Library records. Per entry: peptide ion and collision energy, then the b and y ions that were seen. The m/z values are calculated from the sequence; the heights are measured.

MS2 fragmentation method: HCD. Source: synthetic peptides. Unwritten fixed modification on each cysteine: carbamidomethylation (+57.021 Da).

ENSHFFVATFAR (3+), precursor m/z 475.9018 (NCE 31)
m/z:175.1190 int:20 ion:y1+
m/z:197.1159 int:2 ion:y3++
m/z:234.5955 int:1 ion:b4++
m/z:244.0928 int:1 ion:b2+
m/z:246.1561 int:21 ion:y2+
m/z:247.6397 int:5 ion:y4++
m/z:283.1583 int:1 ion:y5++
m/z:308.1297 int:1 ion:b5++
m/z:381.6639 int:1 ion:b6++
m/z:393.2245 int:50 ion:y3+
m/z:468.1837 int:8 ion:b4+
m/z:494.2722 int:80 ion:y4+
m/z:548.2903 int:11 ion:y9++
m/z:565.3093 int:100 ion:y5+
m/z:591.8063 int:1 ion:y10++
m/z:615.2521 int:15 ion:b5+
m/z:648.8278 int:1 ion:y11++
m/z:664.3777 int:16 ion:y6+
m/z:762.3206 int:17 ion:b6+
m/z:811.4461 int:5 ion:y7+
m/z:861.3890 int:5 ion:b7+
m/z:932.4261 int:1 ion:b8+
m/z:958.5145 int:4 ion:y8+

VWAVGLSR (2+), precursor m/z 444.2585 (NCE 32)
m/z:175.1190 int:5 ion:y1+
m/z:262.1510 int:2 ion:y2+
m/z:266.1661 int:1 ion:y5++
m/z:286.1550 int:21 ion:b2+
m/z:357.1921 int:7 ion:b3+
m/z:375.2350 int:2 ion:y3+
m/z:394.7243 int:1 ion:y7++
m/z:432.2565 int:20 ion:y4+
m/z:531.3250 int:25 ion:y5+
m/z:602.3621 int:100 ion:y6+
m/z:788.4413 int:14 ion:y7+

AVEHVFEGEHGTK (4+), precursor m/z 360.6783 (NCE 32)
m/z:147.1128 int:44 ion:y1+
m/z:171.1128 int:25 ion:b2+
m/z:221.6241 int:54 ion:y4++
m/z:248.1605 int:19 ion:y2+
m/z:286.1454 int:3 ion:y5++
m/z:305.1819 int:91 ion:y3+
m/z:314.6561 int:27 ion:y6++
m/z:379.1771 int:8 ion:b10+++
m/z:379.1774 int:8 ion:y7++
m/z:380.8526 int:62 ion:y10+++
m/z:423.8668 int:5 ion:y11+++
m/z:442.2408 int:88 ion:y4+
m/z:452.7116 int:40 ion:y8++
m/z:456.8896 int:2 ion:y12+++
m/z:502.2458 int:10 ion:y9++
m/z:570.7753 int:14 ion:y10++
m/z:571.2834 int:20 ion:y5+
m/z:628.3049 int:100 ion:y6+
m/z:635.2966 int:2 ion:y11++
m/z:757.3475 int:68 ion:y7+
m/z:869.4152 int:3 ion:b8+
m/z:904.4159 int:65 ion:y8+
m/z:1003.4843 int:14 ion:y9+

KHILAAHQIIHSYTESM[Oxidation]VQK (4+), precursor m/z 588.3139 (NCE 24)
m/z:147.1128 int:9 ion:y1+
m/z:266.1612 int:6 ion:b2+
m/z:275.1714 int:4 ion:y2+
m/z:386.2348 int:12 ion:b7++
m/z:421.5875 int:10 ion:b11+++
m/z:450.2641 int:4 ion:b8++
m/z:450.5982 int:8 ion:b12+++
m/z:504.9526 int:8 ion:b13+++
m/z:538.6352 int:9 ion:b14+++
m/z:544.7501 int:4 ion:y9++
m/z:563.3482 int:5 ion:b10++
m/z:608.3073 int:13 ion:y5+
m/z:631.8777 int:8 ion:b11++
m/z:658.0034 int:7 ion:y17+++
m/z:675.3937 int:5 ion:b12++
m/z:695.6981 int:23 ion:y18+++
m/z:726.3636 int:9 ion:y12++
m/z:735.3809 int:6 ion:b19+++
m/z:737.3498 int:10 ion:y6+
m/z:741.3844 int:100 ion:y19+++
m/z:790.3929 int:14 ion:y13++
m/z:838.3975 int:23 ion:y7+
m/z:986.5015 int:7 ion:y17++
m/z:1001.4608 int:5 ion:y8+

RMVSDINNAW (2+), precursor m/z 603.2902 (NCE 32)
m/z:205.0972 int:100 ion:y1+
m/z:276.1343 int:14 ion:y2+
m/z:288.1489 int:3 ion:b2+
m/z:295.1418 int:1 ion:b5++
m/z:351.6838 int:2 ion:b6++
m/z:387.2173 int:12 ion:b3+
m/z:408.7053 int:2 ion:b7++
m/z:465.7267 int:16 ion:b8++
m/z:474.2493 int:7 ion:b4+
m/z:501.2453 int:21 ion:b9++
m/z:589.2762 int:82 ion:b5+
m/z:702.3604 int:34 ion:b6+
m/z:816.4033 int:55 ion:b7+
m/z:930.4462 int:39 ion:b8+
m/z:1001.4833 int:48 ion:b9+

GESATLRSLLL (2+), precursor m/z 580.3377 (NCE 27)
m/z:132.1019 int:28 ion:y1+
m/z:187.0713 int:37 ion:b2+
m/z:245.1860 int:43 ion:y2+
m/z:274.1034 int:14 ion:b3+
m/z:345.1405 int:7 ion:b4+
m/z:401.7063 int:1 ion:b8++
m/z:446.1881 int:5 ion:b5+
m/z:458.2484 int:15 ion:b9++
m/z:487.3057 int:3 ion:y9++
m/z:514.7904 int:17 ion:b10++
m/z:551.8270 int:1 ion:y10++
m/z:559.2722 int:2 ion:b6+
m/z:601.4032 int:18 ion:y5+
m/z:714.4872 int:29 ion:y6+
m/z:715.3734 int:10 ion:b7+
m/z:802.4053 int:7 ion:b8+
m/z:815.5349 int:100 ion:y7+
m/z:886.5720 int:24 ion:y8+
m/z:915.4894 int:78 ion:b9+
m/z:973.6041 int:54 ion:y9+
m/z:1028.5735 int:42 ion:b10+